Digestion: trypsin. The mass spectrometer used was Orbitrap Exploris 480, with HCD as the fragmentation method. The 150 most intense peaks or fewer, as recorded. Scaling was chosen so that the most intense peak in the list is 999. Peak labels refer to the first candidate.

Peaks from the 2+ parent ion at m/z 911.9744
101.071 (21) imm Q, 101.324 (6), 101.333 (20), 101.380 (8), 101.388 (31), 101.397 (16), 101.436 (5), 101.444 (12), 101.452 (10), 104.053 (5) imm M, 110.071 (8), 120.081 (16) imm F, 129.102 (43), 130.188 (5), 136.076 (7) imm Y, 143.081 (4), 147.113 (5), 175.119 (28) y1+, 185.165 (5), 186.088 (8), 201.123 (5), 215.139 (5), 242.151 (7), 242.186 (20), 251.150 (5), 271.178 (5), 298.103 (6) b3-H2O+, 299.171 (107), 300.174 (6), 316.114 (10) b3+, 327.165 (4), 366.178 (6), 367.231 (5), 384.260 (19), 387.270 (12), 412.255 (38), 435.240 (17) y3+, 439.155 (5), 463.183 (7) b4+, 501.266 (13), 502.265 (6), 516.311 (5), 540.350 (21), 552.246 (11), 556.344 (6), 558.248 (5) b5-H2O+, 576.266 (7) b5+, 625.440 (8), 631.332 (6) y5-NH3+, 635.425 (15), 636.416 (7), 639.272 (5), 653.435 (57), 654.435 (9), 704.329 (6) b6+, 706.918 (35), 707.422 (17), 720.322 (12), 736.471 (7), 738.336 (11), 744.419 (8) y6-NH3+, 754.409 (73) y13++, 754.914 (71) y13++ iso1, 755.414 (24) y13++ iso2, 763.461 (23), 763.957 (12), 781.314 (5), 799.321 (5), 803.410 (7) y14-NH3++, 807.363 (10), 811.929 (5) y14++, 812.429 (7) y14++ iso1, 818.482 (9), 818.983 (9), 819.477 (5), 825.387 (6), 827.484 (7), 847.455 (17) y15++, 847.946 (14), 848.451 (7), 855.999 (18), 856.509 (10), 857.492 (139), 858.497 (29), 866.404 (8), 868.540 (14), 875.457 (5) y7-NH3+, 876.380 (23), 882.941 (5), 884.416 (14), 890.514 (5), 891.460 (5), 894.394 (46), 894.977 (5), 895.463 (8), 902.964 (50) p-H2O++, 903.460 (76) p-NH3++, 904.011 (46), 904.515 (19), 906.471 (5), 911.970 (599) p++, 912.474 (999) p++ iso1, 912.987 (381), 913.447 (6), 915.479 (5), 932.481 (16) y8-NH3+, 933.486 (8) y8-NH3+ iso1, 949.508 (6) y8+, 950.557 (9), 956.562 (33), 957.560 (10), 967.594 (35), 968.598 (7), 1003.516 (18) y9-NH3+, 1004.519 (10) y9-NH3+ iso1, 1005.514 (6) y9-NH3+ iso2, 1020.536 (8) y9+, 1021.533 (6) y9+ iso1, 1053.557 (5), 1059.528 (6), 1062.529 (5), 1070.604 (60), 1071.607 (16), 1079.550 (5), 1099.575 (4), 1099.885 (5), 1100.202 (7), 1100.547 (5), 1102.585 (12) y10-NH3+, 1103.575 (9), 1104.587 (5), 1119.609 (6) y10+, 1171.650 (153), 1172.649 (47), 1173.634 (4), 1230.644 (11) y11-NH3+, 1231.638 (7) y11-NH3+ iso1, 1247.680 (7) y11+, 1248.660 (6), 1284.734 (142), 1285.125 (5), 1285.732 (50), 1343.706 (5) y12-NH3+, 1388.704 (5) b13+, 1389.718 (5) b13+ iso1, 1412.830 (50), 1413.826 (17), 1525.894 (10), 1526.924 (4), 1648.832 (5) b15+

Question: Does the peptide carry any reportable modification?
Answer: Modifications to report: none.

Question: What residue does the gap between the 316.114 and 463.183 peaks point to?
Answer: Taking the difference yields 147.069, in agreement with phenylalanine (F), residue mass 147.068.

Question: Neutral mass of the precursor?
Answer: Take the m/z, subtract 1.00728, multiply what remains by 2, and you get 1821.934 Da.

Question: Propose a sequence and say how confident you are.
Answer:
#1 EADFLQVAGMLGRPYR (confidence 90%)
Probable second peptide in the scan: IGQLKLTNVPMLEVLR, 2+, precursor 912.54. Ions: b3+ = 299.171, y3+ = 387.270, b4+ = 412.255, b5+ = 540.350, b6+ = 653.435, y7+ = 857.492, y8+ = 956.562, b9+ = 967.594, y9+ = 1070.604, y10+ = 1171.650, y11+ = 1284.734, y12+ = 1412.830